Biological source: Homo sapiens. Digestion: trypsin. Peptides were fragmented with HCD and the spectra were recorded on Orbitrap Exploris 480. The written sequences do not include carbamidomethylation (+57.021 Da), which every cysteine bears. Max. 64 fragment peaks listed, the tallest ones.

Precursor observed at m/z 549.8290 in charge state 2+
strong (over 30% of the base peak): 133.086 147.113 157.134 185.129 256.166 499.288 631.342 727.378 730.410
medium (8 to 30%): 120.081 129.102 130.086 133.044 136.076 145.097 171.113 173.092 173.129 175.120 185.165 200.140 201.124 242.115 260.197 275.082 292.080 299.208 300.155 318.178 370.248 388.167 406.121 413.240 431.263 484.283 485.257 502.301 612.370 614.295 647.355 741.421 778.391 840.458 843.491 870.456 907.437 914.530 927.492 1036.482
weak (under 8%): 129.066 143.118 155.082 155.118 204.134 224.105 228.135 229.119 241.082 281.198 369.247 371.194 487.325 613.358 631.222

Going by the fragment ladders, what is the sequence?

Precursor at m/z 549.8290 and 2+, hence neutral mass 1097.643 Da.

Starting from water plus a proton (19.018), the y series reads from the C-terminus:
y1 147.113: +128.095 = K
y2 204.134: +57.021 = G
y3 318.178: +114.044 = N
y4 431.263: +113.085 = L/I
y5 502.301: +71.038 = A
y6 631.342: +129.041 = E
y7 730.410: +99.068 = V
y8 843.491: +113.081 = L/I
y9 914.530: +71.039 = A
The last y ion falls 184.12 short of MH+, which corresponds to possibly A + L/I (order not shown)

From a start of one proton (1.007), the b ions read from the N-terminal end:
b2 185.129: +184.122 = possibly A + L/I (order not shown)
b3 256.166: +71.037 = A
b4 369.247: +113.081 = L/I

That gives [184.122]ALVEALNGK; these steps do not settle the rest. L stands for leucine or isoleucine, which have the same mass.

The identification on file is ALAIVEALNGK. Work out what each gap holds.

184.122: AL, 184.121 by calculation
The peptide's calculated mass is 1097.644 Da.

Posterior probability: 99%
Matched peaks:
y1-H2O 129.102
y1-NH3 130.086
y1 147.113
a2 157.134
b2 185.129
int LN-CO 200.140
int VE-CO 201.124
y2 204.134
int LN 228.135
int VE 229.119
b3 256.166
int VEA 300.155
y3 318.178
b4 369.247
int AIVE 413.240
y4 431.263
y5 502.301
y6 631.342
y7 730.410
y8 843.491
y9 914.530